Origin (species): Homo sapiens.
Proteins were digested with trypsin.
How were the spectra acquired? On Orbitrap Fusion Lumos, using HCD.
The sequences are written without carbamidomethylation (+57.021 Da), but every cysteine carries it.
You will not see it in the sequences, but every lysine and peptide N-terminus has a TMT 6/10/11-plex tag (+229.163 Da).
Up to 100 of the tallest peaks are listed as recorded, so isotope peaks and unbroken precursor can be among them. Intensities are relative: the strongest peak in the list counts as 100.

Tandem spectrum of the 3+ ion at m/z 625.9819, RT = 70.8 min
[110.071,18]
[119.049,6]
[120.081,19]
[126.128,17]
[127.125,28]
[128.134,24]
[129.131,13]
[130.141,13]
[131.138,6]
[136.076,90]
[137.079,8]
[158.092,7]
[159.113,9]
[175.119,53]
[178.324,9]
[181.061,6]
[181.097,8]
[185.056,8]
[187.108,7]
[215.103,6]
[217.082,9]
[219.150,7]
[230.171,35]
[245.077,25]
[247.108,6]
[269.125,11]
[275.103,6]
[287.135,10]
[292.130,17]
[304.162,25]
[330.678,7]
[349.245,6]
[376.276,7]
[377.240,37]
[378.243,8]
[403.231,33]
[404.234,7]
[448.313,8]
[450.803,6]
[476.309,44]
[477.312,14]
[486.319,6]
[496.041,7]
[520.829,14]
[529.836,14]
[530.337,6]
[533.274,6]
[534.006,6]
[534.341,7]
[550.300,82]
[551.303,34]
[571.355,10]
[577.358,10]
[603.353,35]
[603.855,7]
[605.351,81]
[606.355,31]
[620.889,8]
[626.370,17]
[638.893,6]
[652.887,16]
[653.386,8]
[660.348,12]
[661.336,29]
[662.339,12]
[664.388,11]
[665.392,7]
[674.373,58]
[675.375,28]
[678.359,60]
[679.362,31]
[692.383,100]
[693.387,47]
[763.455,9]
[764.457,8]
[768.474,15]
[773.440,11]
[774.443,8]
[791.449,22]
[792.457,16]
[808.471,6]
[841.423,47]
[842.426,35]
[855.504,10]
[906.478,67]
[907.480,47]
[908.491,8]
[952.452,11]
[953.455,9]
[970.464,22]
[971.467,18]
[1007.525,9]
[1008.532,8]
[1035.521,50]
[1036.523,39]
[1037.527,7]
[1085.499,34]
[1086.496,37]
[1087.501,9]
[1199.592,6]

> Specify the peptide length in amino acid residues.
Number of residues: 13.

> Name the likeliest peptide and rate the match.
{"FVESVDEYQFVER": "99%"}

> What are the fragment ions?
120.081: imm. F
126.128: reporter
127.125: reporter
128.134: reporter
129.131: reporter
130.141: reporter
131.138: reporter
136.076: imm. Y
137.079: imm. Y 13C
158.092: y1-NH3
159.113: internal SV-CO
175.119: y1
187.108: internal SV
215.103: internal VD
217.082: internal ES
230.171: intact tag
245.077: internal DE
287.135: y2-NH3
292.130: internal YQ
304.162: y2
330.678: y5-H2O^2+
349.245: a1
377.240: b1
378.243: b1 13C
403.231: y3
404.234: y3 13C
448.313: a2
476.309: b2
477.312: b2 13C
533.274: y4-NH3
550.300: y4
551.303: y4 13C
577.358: a3
605.351: b3
606.355: b3 13C
660.348: y5-H2O
661.336: y5-NH3
662.339: y5-NH3 13C
664.388: a4
665.392: a4 13C
674.373: b4-H2O
675.375: b4-H2O 13C
678.359: y5
679.362: y5 13C
692.383: b4
693.387: b4 13C
763.455: a5
764.457: a5 13C
773.440: b5-H2O
774.443: b5-H2O 13C
791.449: b5
792.457: b5 13C
841.423: y6
842.426: y6 13C
906.478: b6
907.480: b6 13C
908.491: b6 13C2
952.452: y7-H2O
953.455: y7-H2O 13C
970.464: y7
971.467: y7 13C
1007.525: a7
1008.532: a7 13C
1035.521: b7
1036.523: b7 13C
1037.527: b7 13C2
1085.499: y8
1086.496: y8 13C
1087.501: y8 13C2

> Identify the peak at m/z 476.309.
m/z 476.309, ion b2, the first 2 residues (FV), charge 1+.